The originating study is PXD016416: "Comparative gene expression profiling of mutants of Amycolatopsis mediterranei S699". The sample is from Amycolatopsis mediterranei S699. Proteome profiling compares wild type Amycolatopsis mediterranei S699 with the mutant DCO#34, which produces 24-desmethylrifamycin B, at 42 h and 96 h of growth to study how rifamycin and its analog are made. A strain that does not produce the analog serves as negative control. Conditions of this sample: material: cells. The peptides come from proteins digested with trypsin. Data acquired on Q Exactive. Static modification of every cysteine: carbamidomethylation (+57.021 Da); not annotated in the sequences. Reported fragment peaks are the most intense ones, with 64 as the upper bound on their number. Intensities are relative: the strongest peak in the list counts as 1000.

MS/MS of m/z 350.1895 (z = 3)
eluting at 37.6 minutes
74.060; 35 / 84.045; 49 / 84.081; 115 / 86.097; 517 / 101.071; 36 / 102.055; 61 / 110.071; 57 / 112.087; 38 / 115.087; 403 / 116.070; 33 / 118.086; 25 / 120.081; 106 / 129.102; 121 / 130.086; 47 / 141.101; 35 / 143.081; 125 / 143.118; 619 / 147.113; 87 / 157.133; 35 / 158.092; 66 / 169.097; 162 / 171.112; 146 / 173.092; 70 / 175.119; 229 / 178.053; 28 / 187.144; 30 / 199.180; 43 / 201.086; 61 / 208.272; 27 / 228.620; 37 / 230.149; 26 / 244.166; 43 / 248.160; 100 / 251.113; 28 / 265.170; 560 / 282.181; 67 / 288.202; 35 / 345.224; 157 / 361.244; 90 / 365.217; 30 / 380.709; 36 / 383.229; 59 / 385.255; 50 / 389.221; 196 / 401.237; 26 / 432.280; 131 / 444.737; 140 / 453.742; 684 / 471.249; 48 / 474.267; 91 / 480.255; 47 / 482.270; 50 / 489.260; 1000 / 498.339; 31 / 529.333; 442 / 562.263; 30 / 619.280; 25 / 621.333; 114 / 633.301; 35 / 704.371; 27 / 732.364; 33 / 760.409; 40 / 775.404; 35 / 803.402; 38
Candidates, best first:
1. AAERFEGLR - confident
Precursor error: +0.5 ppm
Matched intensity: 63%
Source protein: 27-O-demethylrifamycin SV methyltransferase (RAM_03320, G0FUS0)
Residues: 225-233
Precursor neutral mass: 1047.547 Da
Matched peaks: 175.119: y1, 288.202: y2, 345.224: y3, 474.267: y4, 621.333: y5, 389.221: y6(2+), 453.742: y7(2+), 489.260: y8(2+), 143.081: b2, 158.092: y1-NH3, 760.409: y6-NH3, 380.709: y6-NH3(2+), 444.737: y7-H2O(2+), 480.255: y8-H2O(2+), 115.087: a2, 143.118: internal GL-CO, 171.112: internal GL, 173.092: internal AE-CO, 201.086: internal AE, 562.263: internal ERFE, 84.045: imm E-H2O, 86.097: imm L/I, 102.055: imm E, 112.087: imm R-NH3, 120.081: imm F